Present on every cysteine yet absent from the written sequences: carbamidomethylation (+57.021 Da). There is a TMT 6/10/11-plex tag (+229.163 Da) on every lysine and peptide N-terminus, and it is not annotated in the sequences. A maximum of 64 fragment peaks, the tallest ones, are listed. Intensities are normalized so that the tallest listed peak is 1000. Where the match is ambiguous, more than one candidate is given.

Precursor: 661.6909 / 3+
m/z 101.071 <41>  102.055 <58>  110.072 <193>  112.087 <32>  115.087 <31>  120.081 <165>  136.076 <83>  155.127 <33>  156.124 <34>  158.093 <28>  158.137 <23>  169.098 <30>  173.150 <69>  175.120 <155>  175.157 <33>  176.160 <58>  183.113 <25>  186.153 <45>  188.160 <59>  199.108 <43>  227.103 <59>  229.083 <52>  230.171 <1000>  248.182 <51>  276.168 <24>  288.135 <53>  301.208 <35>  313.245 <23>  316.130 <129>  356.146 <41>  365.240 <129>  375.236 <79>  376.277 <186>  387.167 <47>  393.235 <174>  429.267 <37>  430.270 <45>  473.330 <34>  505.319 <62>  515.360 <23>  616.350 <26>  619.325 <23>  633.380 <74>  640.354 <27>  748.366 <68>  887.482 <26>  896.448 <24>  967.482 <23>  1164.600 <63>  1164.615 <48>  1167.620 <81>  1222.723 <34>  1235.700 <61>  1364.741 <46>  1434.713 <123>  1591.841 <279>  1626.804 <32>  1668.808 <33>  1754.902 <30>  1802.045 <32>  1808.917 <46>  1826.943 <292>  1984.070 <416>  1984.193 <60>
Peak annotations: 230.17 [tag ion], 376.28 [y1], 393.24 [b1], 120.08 [imm F], 365.24 [a1], 136.08 [imm Y], 633.38 [y3], 505.32 [y2], 1235.70 [y8], 102.06 [imm E], 1364.74 [y9], 356.15 [internal PEE], 101.07 [imm Q], 112.09 [imm R-NH3], 616.35 [y3-NH3], 887.48 [y5-NH3], 619.33 [b3]
Peptide: YPEEFALRDQEK
Estimated confidence: secure, 99%
Mods: only the fixed ones
Precursor mass error: -0.3 ppm
Bond coverage: 6 of 11
Source protein: 6-phosphofructo-2-kinase/fructose-2,6-bisphosphatase 2 (PFKFB2, O60825)
Location: 344-355
Protein's organism: Homo sapiens
Precursor neutral mass: 1982.051 Da
Residues whose order the peaks leave open: P2-E3, F5-D9

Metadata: The analysed material came from Homo sapiens. Experimental condition: strain: iPSC line with NKX2-1 GFP and SFTPC tdTomato reporters; material: iPSC-derived alveolar epithelial type 2 cells; genotype: doxycycline-inducible KRAS G12D in AAVS1; extract: whole proteome; tmt mix: doxycycline vs vehicle. The digestion used trypsin. The instrument used was Q Exactive HF-X. The peak lists were processed by MaxQuant, which moves fragments of known charge to their 1+ m/z.